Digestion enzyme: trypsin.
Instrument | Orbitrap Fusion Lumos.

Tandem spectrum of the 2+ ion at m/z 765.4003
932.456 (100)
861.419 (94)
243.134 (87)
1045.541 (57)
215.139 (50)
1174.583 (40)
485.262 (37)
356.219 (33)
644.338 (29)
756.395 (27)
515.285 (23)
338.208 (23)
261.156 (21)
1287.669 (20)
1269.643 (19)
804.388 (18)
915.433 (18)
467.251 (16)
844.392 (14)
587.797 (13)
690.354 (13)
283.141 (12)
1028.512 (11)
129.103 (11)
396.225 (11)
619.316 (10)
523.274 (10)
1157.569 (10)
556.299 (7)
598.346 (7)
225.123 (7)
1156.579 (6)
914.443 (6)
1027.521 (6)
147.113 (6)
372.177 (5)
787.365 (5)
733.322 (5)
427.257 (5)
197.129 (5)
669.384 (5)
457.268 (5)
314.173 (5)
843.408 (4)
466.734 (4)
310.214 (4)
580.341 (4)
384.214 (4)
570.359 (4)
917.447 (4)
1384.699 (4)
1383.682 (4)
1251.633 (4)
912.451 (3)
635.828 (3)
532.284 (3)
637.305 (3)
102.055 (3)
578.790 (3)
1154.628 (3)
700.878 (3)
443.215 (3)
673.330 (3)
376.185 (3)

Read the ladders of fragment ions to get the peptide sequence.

The neutral mass of the precursor (m/z 765.4003, 2+) is 1528.786 Da.

The y-ion series, read from the C-terminus, with a start of 19.018 (water plus a proton):
y1 147.113: +128.095 = K
y2 261.156: +114.043 = N
y3 376.185: +115.029 = D
y4 532.284: +156.099 = R
y5 619.316: +87.032 = S
y6 690.354: +71.038 = A
y8 861.419: +171.065 = possibly G + N
y9 932.456: +71.037 = A
y10 1045.541: +113.085 = L/I
y11 1174.583: +129.042 = E
y12 1287.669: +113.086 = L/I
Step from the final y ion to the whole peptide (MH+): 242.12 = possibly E + L/I, or K + N

Reading from the N-terminal end, the b series starts at a proton (1.007):
b2 243.134: +242.127 = possibly E + L/I, or K + N
b3 356.219: +113.085 = L/I
b4 485.262: +129.043 = E
b5 598.346: +113.084 = L/I
b6 669.384: +71.038 = A
b ion 1154.628: +485.244 = a gap (residues unknown)
b ion 1269.643: +115.015 = D
b ion 1383.682: +114.039 = N
Step from the final b ion to the whole peptide (MH+ - H2O): 128.10 = K

These steps get as far as (242.127 Da)LELA(171.065 Da)ASRDNK, leaving the gaps open. Any L could be I.

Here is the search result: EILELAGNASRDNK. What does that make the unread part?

Gap 242.127 -> EI (242.127)
Gap 171.065 -> GN (171.064)
The peptide's calculated mass is 1528.785 Da.

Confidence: almost certain
Interpreted peaks:
ion	m/z
a1	102.055
y1-H2O	129.103
y1	147.113
a2	215.139
b2-H2O	225.123
b2	243.134
y2	261.156
internal-ELA	314.173
b3-H2O	338.208
b3	356.219
y3	376.185
internal-LELA	427.257
a4	457.268
y9²⁺	466.734
b4-H2O	467.251
b4	485.262
y10²⁺	523.274
y4	532.284
y11-H2O²⁺	578.790
b5-H2O	580.341
y11²⁺	587.797
b5	598.346
y5	619.316
y12-NH3²⁺	635.828
y12²⁺	644.338
b6	669.384
y6-NH3	673.330
y6	690.354
y13²⁺	700.878
precursor-H2O²⁺	756.395
y7-NH3	787.365
y8-H2O	843.408
y8-NH3	844.392
y8	861.419
y9-H2O	914.443
y9-NH3	915.433
y9	932.456
y10-H2O	1027.521
y10-NH3	1028.512
y10	1045.541
b11	1154.628
y11-H2O	1156.579
y11	1174.583
b12-H2O	1251.633
b12	1269.643
y12	1287.669
b13	1383.682